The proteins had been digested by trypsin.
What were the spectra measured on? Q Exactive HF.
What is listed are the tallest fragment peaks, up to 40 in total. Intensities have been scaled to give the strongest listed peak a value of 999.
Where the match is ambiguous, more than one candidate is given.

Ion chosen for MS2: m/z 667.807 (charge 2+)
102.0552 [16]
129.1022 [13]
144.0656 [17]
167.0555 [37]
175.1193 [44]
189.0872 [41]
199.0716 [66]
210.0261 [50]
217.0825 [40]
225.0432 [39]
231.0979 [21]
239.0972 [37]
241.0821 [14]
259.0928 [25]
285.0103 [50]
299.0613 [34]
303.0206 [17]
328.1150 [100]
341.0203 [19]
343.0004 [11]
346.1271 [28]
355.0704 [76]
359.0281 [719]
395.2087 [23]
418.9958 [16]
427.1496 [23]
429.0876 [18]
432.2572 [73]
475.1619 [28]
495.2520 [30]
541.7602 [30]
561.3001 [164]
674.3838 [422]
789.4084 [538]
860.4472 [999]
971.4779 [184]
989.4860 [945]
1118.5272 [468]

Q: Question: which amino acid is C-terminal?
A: Arginine (R).

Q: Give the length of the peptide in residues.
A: 11 amino acid residues.

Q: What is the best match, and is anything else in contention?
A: DTEEADIEKER (prob. 99%)

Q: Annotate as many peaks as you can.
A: [(860.4472, "y7"), (989.4860, "y8"), (789.4084, "y6"), (1118.5272, "y9"), (674.3838, "y5"), (971.4779, "y8-H2O"), (561.3001, "y4"), (328.1150, "b3-H2O"), (432.2572, "y3"), (199.0716, "b2-H2O"), (175.1193, "y1"), (189.0872, "a2"), (217.0825, "b2"), (495.2520, "y8++"), (475.1619, "b4"), (346.1271, "b3"), (259.0928, "internal EE"), (395.2087, "y6++"), (231.0979, "internal TE"), (102.0552, "E immonium"), (241.0821, "internal EE-H2O")]